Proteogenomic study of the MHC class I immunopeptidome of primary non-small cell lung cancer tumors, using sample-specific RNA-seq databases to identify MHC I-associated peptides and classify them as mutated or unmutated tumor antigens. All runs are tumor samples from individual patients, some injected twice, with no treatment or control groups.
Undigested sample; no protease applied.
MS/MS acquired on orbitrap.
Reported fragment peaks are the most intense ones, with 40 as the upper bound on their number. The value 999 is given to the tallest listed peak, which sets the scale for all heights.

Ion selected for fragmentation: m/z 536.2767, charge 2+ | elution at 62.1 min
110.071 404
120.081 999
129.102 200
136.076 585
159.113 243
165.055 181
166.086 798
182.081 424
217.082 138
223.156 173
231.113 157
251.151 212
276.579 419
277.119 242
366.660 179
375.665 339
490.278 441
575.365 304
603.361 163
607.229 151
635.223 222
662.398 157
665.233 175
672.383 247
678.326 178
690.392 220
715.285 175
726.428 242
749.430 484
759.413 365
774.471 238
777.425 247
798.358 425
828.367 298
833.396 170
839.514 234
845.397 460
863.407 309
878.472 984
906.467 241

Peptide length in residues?
Residue count: 9.

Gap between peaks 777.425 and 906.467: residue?
A difference of 129.042 is observed; it matches glutamate (E), residue mass 129.043.

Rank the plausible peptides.
* RVFSLSSEF (prob. 99%)

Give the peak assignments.
120.081 is F immonium, 166.086 is y1, 277.119 is y2-H2O, 490.278 is b4, 575.365 is a5, 603.361 is b5, 662.398 is a6, 672.383 is b6-H2O, 690.392 is b6, 749.430 is a7, 759.413 is b7-H2O, 777.425 is b7, 878.472 is a8, 906.467 is b8

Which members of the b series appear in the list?
b4, b5, b6, b7 and b8.

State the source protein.
U5 small nuclear ribonucleoprotein 200 kDa helicase (SNRNP200, O75643), residues 1016 to 1024.

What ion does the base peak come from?
The peak at m/z 120.081 comes from F immonium, that is, the immonium ion of phenylalanine.